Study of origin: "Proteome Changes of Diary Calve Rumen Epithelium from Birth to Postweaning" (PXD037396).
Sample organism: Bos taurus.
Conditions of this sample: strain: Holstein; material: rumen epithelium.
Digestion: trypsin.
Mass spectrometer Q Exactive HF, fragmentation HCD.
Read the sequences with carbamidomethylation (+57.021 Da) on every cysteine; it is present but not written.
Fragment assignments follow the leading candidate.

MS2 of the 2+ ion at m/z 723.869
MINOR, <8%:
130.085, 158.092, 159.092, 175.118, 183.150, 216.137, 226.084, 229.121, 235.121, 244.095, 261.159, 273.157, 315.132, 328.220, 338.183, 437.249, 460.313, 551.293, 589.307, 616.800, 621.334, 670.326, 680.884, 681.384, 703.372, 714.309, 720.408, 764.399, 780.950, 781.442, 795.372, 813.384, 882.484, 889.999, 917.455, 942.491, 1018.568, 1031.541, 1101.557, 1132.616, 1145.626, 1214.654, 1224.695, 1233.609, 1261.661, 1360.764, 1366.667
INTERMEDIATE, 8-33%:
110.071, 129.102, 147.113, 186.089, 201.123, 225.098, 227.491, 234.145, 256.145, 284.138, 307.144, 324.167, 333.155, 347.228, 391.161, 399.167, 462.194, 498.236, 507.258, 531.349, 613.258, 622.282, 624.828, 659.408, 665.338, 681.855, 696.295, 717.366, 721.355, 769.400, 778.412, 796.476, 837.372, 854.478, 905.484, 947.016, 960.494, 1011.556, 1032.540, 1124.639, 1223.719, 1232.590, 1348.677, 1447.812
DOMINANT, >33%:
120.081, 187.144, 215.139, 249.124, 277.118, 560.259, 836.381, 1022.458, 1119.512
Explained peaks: y1-H2O = 129.102, y1-NH3 = 130.085, y1 = 147.113, W immonium = 159.092, a2 = 187.144, b2 = 215.139, y2 = 307.144, b3 = 328.220, internal PWD = 399.167, internal PWDV = 498.236, y4 = 507.258, y9 2+ = 560.259, internal PWDVD = 613.258, y10 2+ = 616.800, y5 = 622.282, internal PWDVDT = 714.309, y6 = 721.355, y7 = 836.381, y8 = 1022.458, y9 = 1119.512, y10 = 1232.590
Leading candidate: TILPWDVDTVCK
Confidence in the match: near certain, 99%
Mods: only the fixed ones
Molecular formula: C65H103N15O20S
Monoisotopic mass: 1445.7225 Da
Bond coverage: 9 of 11
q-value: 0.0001
From protein: 2-oxoisovalerate dehydrogenase subunit beta, mitochondrial (BCKDHB, P21839)
Taxon: Bos taurus
Residues whose order the peaks leave open: T1-I2, T9-V10